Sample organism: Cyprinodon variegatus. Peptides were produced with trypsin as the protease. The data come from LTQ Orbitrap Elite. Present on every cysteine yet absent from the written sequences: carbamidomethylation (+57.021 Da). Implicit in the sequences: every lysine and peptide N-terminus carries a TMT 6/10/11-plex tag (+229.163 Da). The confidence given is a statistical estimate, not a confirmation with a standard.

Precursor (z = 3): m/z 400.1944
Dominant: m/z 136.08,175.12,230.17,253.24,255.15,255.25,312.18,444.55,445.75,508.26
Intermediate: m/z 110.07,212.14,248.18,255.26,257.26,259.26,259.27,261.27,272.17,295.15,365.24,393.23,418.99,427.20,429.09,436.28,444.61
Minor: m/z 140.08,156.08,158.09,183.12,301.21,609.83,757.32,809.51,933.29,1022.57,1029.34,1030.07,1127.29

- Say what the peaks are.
  175.12,y1
312.18,y2
427.20,y3
393.23,b1
508.26,b2
158.09,y1-NH3
295.15,y2-NH3
365.24,a1
110.07,imm(H)
136.08,imm(Y)
230.17,tag ion

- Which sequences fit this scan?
  YDYTDHR (very strong, 98%)

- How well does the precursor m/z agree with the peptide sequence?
  Theoretical m/z = 400.1945, thus error = -0.3 ppm.